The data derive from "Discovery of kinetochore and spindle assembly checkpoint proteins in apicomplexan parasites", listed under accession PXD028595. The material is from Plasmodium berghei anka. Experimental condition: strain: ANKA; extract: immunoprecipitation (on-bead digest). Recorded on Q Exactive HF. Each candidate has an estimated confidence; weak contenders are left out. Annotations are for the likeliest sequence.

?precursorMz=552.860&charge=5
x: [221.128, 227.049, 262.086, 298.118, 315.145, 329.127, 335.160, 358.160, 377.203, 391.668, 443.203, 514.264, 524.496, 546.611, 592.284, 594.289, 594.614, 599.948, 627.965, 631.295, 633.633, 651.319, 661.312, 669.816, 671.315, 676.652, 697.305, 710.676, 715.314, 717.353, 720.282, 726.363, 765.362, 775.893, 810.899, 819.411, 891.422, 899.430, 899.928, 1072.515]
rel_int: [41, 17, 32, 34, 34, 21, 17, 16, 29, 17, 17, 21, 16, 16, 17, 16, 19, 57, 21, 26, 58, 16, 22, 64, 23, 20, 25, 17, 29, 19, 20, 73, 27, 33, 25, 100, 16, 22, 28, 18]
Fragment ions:
y3	377.203
y4	514.264
y5	651.319
y6	765.362
y9	1072.515
y11²⁺	669.816
y12²⁺	726.363
y13²⁺	775.893
y14²⁺	819.411
y14³⁺	546.611
y15²⁺	899.430
y15³⁺	599.948
y16³⁺	633.633
b2	315.145
b3	443.203
b6	715.314
y10-H2O²⁺	592.284
y11-NH3²⁺	661.312
y12-H2O²⁺	717.353
y14-NH3²⁺	810.899
b2-NH3	298.118
b6-H2O	697.305
int. TC(+57.02)	262.086
y15²⁺+i	899.928
Interpretation: WQQGNTFTC(+57.02)SVLHEGLHNHHTEK, secure
Modifications: carbamidomethylation on C9
Elemental formula: C119H174N38O37S
Monoisotopic mass: 2759.2623 Da
Bonds covered: 14 of 22